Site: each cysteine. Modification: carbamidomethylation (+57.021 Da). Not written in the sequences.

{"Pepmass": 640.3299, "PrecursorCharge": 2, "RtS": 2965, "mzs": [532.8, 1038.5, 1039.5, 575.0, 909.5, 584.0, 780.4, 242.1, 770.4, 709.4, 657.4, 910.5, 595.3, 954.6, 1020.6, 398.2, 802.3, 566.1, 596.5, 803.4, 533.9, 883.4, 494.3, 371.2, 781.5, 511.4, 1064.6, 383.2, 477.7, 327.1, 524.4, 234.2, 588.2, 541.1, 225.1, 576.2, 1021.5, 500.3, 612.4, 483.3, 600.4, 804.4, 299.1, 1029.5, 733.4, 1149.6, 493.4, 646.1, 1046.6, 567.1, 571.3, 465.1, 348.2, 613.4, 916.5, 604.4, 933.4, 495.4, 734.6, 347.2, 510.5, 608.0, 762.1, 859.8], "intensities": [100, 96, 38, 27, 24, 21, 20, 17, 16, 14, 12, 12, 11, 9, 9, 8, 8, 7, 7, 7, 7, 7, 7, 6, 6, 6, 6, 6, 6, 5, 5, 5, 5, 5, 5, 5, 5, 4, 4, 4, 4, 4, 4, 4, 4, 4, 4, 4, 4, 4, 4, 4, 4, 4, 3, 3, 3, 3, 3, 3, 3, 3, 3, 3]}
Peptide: IQEEANTFISK
Chance of being right: 0.99
Calculated mass: 1278.6456 Da
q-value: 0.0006
Taxon: Mesomycoplasma hyopneumoniae
Observed mass: 1278.645 Da
Annotated peaks: 234.2 y2 +SK, 347.2 y3 +I, 494.3 y4 +F, 595.3 y5 +T, 709.4 y6 +N, 780.4 y7 +A, 909.5 y8 +E, 1038.5 y9 +E, 584.0 y10++ +Q, 242.1 b2 +IQ, 371.2 b3 +E, 500.3 b4 +E, 571.3 b5 +A, 933.4 b8 +NTF, 1046.6 b9 +I, 1149.6 y10-NH3, 575.0 y10-H2O++, 225.1 b2-NH3, 483.3 b4-NH3, 916.5 b8-NH3, 1029.5 b9-NH3, 657.4 a6, 781.5 y7 isotope, 910.5 y8 isotope, 1039.5 y9 isotope

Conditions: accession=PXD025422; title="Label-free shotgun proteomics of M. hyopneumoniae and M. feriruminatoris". The study covers Mesomycoplasma hyopneumoniae 232 and Mycoplasma feriruminatoris. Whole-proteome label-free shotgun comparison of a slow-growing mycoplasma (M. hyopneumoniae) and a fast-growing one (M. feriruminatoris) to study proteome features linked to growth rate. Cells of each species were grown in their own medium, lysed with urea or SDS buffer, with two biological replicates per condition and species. Sample details: strain: 232; material: cells; medium: Hayflick medium without glucose with 0.5% sodium pyruvate; time: 48 h growth. The peptides result from digestion with trypsin. Peptides were fragmented with CID and the spectra were recorded on LTQ Orbitrap Velos. Fragment m/z values are accurate only to about 0.5.